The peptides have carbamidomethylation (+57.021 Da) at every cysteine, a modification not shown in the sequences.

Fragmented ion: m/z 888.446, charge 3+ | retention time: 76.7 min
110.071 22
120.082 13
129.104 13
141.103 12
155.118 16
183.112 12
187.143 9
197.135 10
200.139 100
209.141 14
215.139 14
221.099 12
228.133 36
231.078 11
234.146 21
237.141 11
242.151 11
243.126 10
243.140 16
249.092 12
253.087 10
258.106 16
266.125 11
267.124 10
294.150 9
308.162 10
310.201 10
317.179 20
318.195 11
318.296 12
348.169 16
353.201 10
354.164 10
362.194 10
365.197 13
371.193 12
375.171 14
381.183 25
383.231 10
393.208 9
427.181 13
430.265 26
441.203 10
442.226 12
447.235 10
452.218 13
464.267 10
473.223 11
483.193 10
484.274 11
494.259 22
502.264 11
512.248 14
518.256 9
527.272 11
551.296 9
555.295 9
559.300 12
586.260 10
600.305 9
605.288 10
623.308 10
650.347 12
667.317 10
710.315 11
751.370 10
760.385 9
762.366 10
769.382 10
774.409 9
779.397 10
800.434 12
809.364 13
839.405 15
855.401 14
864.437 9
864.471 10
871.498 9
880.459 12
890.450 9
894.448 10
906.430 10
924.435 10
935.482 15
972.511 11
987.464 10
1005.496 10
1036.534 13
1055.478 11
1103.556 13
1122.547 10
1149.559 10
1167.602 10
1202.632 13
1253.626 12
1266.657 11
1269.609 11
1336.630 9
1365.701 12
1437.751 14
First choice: NIM(ox)TLEESVQHVVMTAIQELM(ox)SK
Confidence: high
Modifications: oxidation on M3 and oxidation on M21
Formula: C112H191N29O39S3
Calculated mass: 2662.3016 Da
Backbone bonds with an ion: 12 of 22
Neutral mass: 2662.316 Da
Fragment assignments:
110.071  imm(H)
129.104  y1-H2O
200.139  a2
228.133  b2
234.146  y2
371.193  int. IQE
375.171  b3
381.183  y3
430.265  y4-CH4SO
473.223  int. TLEE
484.274  int. IQEL
494.259  y4
605.288  y5-H2O
623.308  y5
751.370  y6
864.437  y7
935.482  y8
1036.534  y9
1149.559  y10-H2O
1266.657  y11
1365.701  y12

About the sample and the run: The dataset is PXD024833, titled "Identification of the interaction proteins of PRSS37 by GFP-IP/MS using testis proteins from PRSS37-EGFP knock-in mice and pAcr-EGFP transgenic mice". The sample material stems from Mus musculus. Conditions of this sample: material: testis; genotype: pAcr-EGFP transgenic; extract: anti-GFP immunoprecipitation. The digest was prepared with trypsin. Which instrument? TripleTOF 5600.